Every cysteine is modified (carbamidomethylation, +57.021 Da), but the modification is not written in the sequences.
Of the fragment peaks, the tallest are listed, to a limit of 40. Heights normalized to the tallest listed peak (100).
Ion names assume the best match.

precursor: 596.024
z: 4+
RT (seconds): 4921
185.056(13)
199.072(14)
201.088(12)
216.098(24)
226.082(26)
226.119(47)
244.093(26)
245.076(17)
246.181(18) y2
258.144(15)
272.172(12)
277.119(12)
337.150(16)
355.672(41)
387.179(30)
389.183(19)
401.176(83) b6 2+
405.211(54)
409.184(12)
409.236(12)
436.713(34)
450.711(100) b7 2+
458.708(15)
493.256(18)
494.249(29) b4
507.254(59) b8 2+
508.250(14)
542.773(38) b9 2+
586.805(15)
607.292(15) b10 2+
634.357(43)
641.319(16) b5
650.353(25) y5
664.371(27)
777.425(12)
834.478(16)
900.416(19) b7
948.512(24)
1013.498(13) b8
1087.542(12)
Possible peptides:
#1 REAHFCVLAENCDEP(+15.99)QYVK - uncertain, 60%
#2 other - uncertain, 40%

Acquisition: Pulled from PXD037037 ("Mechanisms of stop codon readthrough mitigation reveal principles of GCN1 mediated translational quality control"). Species listed for the study: Caenorhabditis elegans and Homo sapiens. Digestion enzyme: trypsin. Fragmentation was carried out by HCD, with Q Exactive HF as the instrument.